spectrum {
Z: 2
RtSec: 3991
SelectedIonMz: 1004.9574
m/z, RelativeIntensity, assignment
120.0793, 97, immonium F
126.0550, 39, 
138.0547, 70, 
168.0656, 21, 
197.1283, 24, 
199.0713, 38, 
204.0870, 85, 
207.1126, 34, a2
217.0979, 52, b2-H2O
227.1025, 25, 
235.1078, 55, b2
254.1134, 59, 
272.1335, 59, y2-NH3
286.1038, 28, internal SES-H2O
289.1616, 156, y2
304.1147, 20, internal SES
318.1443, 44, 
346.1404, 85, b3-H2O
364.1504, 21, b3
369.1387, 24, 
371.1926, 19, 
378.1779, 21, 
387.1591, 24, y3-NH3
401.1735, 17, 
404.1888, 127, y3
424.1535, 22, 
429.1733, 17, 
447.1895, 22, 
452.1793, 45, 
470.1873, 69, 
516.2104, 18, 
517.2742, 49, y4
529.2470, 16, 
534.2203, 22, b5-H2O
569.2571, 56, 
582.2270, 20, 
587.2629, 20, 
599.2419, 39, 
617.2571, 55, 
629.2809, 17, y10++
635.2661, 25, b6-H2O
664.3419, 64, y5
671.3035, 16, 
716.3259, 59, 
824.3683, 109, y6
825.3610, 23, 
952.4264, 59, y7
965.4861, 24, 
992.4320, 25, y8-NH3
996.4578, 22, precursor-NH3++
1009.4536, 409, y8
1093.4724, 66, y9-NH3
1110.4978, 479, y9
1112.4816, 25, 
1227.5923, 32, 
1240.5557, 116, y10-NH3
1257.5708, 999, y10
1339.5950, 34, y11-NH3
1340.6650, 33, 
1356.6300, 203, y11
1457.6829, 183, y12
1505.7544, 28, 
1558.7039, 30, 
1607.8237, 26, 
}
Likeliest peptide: FSESTTVFTGQC[+57.0215]FIDRN
Certainty: 0.99
Chemical formula: C87H129N23O30S
Calculated mass: 2007.8996 Da
Explained intensity: 75%
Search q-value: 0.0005
Source protein: Avidin (AVD, P02701)
Protein positions: 96-112
Taxon: Gallus gallus
Peptide ends: one end was not made by the enzyme
Stretches of unproven order: F1-S2, S4-T5, R16-N17

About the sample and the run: Organisms in this study: Homo sapiens and Mus musculus. For digestion, trypsin was used. Spectrometer: Q Exactive.